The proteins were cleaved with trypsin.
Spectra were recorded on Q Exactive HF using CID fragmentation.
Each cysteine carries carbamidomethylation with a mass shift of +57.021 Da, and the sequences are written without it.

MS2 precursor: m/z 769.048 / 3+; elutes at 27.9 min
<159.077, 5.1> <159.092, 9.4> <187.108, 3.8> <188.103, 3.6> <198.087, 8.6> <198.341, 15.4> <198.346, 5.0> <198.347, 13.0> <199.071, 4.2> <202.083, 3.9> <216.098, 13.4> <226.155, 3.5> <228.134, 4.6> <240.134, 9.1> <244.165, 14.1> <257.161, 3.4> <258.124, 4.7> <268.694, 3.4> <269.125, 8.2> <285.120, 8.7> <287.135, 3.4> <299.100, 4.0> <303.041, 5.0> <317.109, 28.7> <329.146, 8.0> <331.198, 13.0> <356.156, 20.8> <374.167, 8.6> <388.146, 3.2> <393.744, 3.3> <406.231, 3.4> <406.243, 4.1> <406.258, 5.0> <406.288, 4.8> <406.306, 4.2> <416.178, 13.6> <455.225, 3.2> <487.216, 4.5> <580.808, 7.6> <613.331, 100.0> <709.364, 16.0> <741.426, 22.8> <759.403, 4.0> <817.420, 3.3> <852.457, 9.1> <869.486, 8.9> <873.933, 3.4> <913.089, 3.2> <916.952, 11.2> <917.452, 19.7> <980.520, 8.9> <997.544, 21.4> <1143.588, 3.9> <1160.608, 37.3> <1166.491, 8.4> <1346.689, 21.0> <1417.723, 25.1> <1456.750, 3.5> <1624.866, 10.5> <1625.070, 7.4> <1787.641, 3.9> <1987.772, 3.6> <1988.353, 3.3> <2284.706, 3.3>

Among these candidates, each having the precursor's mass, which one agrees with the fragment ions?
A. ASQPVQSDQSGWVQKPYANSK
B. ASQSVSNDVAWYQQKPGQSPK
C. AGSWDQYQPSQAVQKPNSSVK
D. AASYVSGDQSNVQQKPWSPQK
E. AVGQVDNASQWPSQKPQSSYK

B, which is ASQSVSNDVAWYQQKPGQSPK.

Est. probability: 99%
Assignments:
  159.077 b2
  159.092 W immonium
  187.108 int SV
  188.103 int SQ-CO
  198.087 int SQ-H2O
  202.083 int SN
  216.098 int SQ
  226.155 y2-H2O
  244.165 y2
  257.161 int QK
  258.124 int AW
  269.125 b3-H2O
  287.135 b3
  299.100 int SND-H2O
  317.109 int SND
  329.146 int NDV
  331.198 y3
  356.156 b4-H2O
  374.167 b4
  416.178 int VSND
  455.225 b5-H2O
  580.808 y10 2+
  613.331 y6
  709.364 y12 2+
  741.426 y7
  852.457 y8-NH3
  869.486 y8
  916.952 y16 2+
  917.452 y16 2+ M+1
  980.520 y9-NH3
  997.544 y9
  1143.588 y10-NH3
  1160.608 y10
  1346.689 y11
  1417.723 y12